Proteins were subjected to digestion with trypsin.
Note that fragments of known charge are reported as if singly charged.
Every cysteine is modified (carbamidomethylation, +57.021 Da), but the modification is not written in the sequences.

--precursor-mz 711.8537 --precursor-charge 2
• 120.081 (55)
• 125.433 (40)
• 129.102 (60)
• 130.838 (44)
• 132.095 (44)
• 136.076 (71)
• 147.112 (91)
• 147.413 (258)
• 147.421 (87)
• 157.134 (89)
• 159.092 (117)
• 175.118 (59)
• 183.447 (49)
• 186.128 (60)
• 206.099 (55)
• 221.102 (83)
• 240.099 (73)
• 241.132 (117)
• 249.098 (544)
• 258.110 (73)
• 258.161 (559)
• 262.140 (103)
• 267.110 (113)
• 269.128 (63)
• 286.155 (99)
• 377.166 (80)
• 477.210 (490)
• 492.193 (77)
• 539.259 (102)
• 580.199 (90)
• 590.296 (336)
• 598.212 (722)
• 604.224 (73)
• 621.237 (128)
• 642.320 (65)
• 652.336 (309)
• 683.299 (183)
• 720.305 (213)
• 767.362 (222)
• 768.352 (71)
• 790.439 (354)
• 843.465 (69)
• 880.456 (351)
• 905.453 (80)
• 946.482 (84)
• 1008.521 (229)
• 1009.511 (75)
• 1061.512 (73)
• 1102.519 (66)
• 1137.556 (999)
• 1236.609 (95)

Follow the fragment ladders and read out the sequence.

Converting the precursor at m/z 711.8537 (2+) to neutral mass gives 1421.693 Da.

The y ions, taken from the C-terminus, build up from water plus a proton (19.018):
y1 175.118: +156.100 = R
y 539.259: +364.141 = unidentified residues
y 652.336: +113.077 = L/I
y 767.362: +115.026 = D
y 880.456: +113.094 = L/I
y 1008.521: +128.065 = Q
y 1137.556: +129.035 = E
y 1236.609: +99.053 = V
Gap from the last y ion to MH+: 186.09 = W

Together the steps give WVEQLDL[364.141]R, with each open stretch written as its mass. Read L as L or I.

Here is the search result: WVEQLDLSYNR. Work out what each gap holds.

- SYN: calculated 364.138, observed 364.141
Peptide mass: 1421.694 Da (calculated).

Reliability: very high
What each peak is: 1137.556 y9 | 258.161 a2 | 880.456 y7 | 652.336 y5 | 1008.521 y8 | 767.362 y6 | 159.092 Imm-W | 539.259 y4 | 286.155 b2 | 1236.609 y10 | 136.076 Imm-Y | 175.118 y1